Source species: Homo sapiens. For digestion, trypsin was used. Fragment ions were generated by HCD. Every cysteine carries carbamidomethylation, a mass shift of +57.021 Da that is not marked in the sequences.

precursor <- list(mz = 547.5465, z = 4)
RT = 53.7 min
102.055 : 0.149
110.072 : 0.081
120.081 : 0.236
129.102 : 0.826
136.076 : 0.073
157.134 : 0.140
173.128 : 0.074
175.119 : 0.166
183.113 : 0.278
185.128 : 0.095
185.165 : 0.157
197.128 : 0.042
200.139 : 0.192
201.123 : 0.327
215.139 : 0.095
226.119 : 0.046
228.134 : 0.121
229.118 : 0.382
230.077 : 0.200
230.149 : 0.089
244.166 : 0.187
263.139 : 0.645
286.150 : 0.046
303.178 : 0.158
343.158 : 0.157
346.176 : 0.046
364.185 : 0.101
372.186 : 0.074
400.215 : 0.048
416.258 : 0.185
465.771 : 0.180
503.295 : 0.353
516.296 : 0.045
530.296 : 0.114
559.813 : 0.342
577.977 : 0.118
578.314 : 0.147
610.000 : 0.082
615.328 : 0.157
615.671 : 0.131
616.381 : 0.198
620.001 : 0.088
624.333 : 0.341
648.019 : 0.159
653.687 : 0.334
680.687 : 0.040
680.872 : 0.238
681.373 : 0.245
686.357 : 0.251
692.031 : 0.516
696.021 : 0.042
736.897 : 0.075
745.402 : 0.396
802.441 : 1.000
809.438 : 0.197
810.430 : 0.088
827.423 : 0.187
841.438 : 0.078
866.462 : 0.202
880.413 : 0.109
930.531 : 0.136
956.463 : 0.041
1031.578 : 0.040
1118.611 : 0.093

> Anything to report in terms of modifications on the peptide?
No, nothing to report.

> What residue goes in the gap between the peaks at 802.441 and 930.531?
The two peaks differ by 128.090; this matches lysine (K), residue mass 128.095.

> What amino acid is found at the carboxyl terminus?
R = arginine.

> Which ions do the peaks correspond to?
imm(E) = 102.055, y1 = 175.119, internal NL-CO = 200.139, a2 = 201.123, internal NL = 228.134, b2 = 229.118, internal DN = 230.077, internal TK = 230.149, y2-NH3 = 286.150, y2 = 303.178, b3 = 343.158, internal NKE = 372.186, y3 = 416.258, y8 2+ = 465.771, y4 = 503.295, y9 2+ = 516.296, y10 2+ = 559.813, y15 3+ = 577.977, y15 3+ isotope = 578.314, y11-H2O 2+ = 615.328, y16 3+ = 615.671, y5 = 616.381, y11 2+ = 624.333, y17 3+ = 653.687, y12 2+ = 680.872, y12 2+ isotope = 681.373, y18 3+ = 692.031, y13 2+ = 745.402, y7 = 802.441, y14 2+ = 809.438, b7 = 827.423, y15 2+ = 866.462, y8 = 930.531, y9 = 1031.578, y10 = 1118.611

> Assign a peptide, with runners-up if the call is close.
LDNLNKEIESTKGELSIQR, near certain, 99%

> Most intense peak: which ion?
At m/z 802.441 the ion is y7, which denotes the last 7 residues (GELSIQR), charge 1+.